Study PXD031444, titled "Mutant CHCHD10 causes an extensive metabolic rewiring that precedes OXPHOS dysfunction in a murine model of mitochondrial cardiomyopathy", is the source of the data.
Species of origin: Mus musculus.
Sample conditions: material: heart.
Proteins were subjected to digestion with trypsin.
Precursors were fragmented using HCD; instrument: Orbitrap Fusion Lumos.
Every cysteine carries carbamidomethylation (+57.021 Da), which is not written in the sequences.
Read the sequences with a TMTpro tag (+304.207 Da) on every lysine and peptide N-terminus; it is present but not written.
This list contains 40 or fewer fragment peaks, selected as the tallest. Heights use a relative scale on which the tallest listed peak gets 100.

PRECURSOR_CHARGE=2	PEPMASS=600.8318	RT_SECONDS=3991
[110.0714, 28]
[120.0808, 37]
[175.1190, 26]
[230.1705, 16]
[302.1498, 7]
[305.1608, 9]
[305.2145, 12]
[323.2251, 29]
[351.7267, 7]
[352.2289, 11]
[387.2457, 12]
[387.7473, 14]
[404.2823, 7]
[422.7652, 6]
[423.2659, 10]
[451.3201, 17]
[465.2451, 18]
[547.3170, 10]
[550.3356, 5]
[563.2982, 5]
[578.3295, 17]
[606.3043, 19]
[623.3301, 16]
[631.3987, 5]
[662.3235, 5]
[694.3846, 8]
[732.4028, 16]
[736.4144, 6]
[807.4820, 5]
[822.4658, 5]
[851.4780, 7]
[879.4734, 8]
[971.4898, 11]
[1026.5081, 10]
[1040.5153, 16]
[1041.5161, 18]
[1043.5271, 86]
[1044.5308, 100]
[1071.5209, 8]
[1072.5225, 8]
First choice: CLPGFFR, probability 99%
Mods: only the fixed ones
Mass error: +3.7 ppm
Matched intensity: 31%
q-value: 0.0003
Protein: Laminin subunit alpha-5 (Lama5, Q61001)
Residues: 413-419
Organism: Mus musculus
Order not fixed by the main ion series: P3-G4
Fragment matches: 120.08 immonium F, 175.12 y1, 302.15 int(PGF), 305.16 y2-NH3, 305.21 whole tag, 465.25 b1, 550.34 a2, 578.33 b2, 606.30 y5-NH3, 623.33 y5, 732.40 b4, 736.41 y6, 851.48 a5, 879.47 b5